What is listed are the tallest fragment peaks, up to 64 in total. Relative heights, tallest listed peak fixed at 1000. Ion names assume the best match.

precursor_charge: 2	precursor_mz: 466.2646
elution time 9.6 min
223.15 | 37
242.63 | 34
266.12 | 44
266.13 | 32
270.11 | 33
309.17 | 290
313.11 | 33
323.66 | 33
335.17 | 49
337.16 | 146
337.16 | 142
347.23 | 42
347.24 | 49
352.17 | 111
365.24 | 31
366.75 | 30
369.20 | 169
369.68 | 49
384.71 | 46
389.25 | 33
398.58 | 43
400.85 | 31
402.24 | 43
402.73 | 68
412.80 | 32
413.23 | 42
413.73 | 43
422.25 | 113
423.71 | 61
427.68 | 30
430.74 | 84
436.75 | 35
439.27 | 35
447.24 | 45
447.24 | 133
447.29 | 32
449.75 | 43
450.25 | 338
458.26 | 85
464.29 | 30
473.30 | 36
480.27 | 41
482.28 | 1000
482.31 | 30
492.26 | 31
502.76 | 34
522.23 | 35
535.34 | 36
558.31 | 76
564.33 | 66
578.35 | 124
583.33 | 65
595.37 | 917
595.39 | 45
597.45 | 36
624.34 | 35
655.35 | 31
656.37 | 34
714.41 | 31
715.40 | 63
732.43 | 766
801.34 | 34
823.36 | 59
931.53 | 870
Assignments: 266.13 is int. GAH, 309.17 is a4, 337.16 is b4, 352.17 is y3-NH3, 369.20 is y3, 402.24 is y7++, 422.25 is a5, 430.74 is y8++, 450.25 is b5, 482.28 is y4, 595.37 is y5, 715.40 is y6-NH3, 732.43 is y6, 931.53 is precursor
Leading candidate: AGAHLLHGR
Confidence: 99%
PTMs: none | Molecular formula: C40H66N16O10 | Monoisotopic mass: 930.5148 Da | Precursor error: -0.1 ppm | Intensity explained: 68% | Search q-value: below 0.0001 | Organism: Caulobacter vibrioides | Residues whose order the peaks leave open: H7-R9

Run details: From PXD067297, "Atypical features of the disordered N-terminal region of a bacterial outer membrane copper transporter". Taxonomy: Caulobacter vibrioides NA1000. Digestion was done with trypsin. Mass spectrometer used: timsTOF Pro.